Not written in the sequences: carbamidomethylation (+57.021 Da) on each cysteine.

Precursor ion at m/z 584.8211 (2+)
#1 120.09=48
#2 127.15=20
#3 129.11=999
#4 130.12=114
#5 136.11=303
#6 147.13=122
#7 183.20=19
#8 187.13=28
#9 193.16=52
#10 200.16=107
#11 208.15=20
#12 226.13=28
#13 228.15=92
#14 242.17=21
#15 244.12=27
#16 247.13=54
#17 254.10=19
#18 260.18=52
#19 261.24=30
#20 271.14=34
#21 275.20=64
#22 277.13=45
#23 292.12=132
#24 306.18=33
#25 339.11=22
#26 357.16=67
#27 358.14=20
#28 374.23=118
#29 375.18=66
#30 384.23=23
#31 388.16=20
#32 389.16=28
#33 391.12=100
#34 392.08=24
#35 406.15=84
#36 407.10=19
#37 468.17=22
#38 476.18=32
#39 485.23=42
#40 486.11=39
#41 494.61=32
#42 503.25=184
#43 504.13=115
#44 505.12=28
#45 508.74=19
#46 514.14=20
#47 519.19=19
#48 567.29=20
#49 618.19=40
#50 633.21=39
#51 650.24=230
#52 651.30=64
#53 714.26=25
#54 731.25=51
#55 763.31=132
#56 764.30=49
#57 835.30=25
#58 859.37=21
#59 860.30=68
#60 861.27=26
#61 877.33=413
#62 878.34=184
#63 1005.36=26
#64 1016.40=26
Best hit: YKNIFN[Deamidated]LQK
Confidence in the match: likely
Other possibilities: YKNIFNLQ[Deamidated]K (long shot)
The fragments leave the site open.
Observed mass: 1167.628 Da
Annotation, assuming the first: 129.11 = y1-H2O | 877.33 = y7 | 650.24 = y5 | 503.25 = y4 | 878.34 = y7 13C | 763.31 = y6 or b6-H2O | 292.12 = b2 | 147.13 = y1 | 391.12 = b6++ | 406.15 = b3 | 651.30 = y5 13C | 120.09 = immonium F | 485.23 = y4-H2O | 633.21 = y5-NH3 | 389.16 = b3-NH3 | 407.10 = b3 13C | 519.19 = b4

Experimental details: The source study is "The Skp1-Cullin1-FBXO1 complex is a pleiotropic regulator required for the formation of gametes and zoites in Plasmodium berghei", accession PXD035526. The sample was taken from Plasmodium berghei anka. Sample conditions: strain: ANKA; extract: anti-HA co-immunoprecipitation. Low-resolution MS/MS; allow 0.5 m/z on fragment masses.